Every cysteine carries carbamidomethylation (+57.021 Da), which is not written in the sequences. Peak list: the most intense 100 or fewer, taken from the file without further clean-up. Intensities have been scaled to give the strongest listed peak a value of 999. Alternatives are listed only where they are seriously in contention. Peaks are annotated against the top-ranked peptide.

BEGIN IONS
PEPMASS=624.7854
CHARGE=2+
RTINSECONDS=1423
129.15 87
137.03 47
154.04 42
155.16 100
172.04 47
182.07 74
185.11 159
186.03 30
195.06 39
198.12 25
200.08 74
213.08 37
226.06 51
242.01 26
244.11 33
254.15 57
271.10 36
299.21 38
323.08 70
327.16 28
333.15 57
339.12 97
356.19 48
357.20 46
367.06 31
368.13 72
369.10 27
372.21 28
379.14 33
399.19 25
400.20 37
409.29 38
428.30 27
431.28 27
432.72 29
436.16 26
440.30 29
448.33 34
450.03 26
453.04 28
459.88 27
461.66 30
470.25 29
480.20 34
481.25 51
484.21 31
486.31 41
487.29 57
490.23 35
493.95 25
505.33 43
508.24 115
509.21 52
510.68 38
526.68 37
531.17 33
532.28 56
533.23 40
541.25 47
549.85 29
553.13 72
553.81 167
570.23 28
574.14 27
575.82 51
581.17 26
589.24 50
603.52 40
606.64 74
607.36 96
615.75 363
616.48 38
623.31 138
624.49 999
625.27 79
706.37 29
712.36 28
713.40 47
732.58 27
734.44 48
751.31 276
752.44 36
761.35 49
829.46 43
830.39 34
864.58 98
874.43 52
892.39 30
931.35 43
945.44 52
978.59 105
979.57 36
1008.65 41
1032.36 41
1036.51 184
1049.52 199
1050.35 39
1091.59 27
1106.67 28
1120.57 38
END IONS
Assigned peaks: 185.11 is y1, 508.24 is y3, 751.31 is y5, 432.72 is y6²⁺, 978.59 is y7, 1049.52 is y8, 1120.57 is y9, 200.08 is b2, 271.10 is b3, 182.07 is b2-H2O, 254.15 is b3-NH3, 368.13 is b4-NH3, 481.25 is b5-NH3, 172.04 is a2, 470.25 is a5, 1036.51 is a9, 615.75 is p-H2O²⁺, 509.21 is y3+i, 752.44 is y5+i, 979.57 is y7+i, 1050.35 is y8+i
Proposed peptide: QAANLQDCYR(+10.01) (0.99)
Formula: C44[13C]6H79N13[15N]4O18S
Theoretical neutral mass: 1247.5592 Da
Error: -2.4 ppm
Intensity explained: 31%
Bond coverage: 7 of 9
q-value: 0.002
From protein: DNA mismatch repair protein Msh2 (MSH2, P43246)
Protein positions: 397-406
Species: Homo sapiens
Measured neutral mass: 1247.556 Da

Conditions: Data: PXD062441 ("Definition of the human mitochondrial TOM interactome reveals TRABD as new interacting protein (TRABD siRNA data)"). organism=Homo sapiens. Experimental condition: strain: HEK293 Flp-In T-REx; material: whole cell lysate; medium: SILAC DMEM high glucose with 10% dialyzed FBS; time: 72 h after siRNA transfection; silac mix: TRABD siRNA versus non-targeting siRNA. The proteins had been digested by trypsin. Mass spectrometer: Orbitrap Ascend. Fragmentation method: HCD. Fragment tolerance: 0.5 m/z.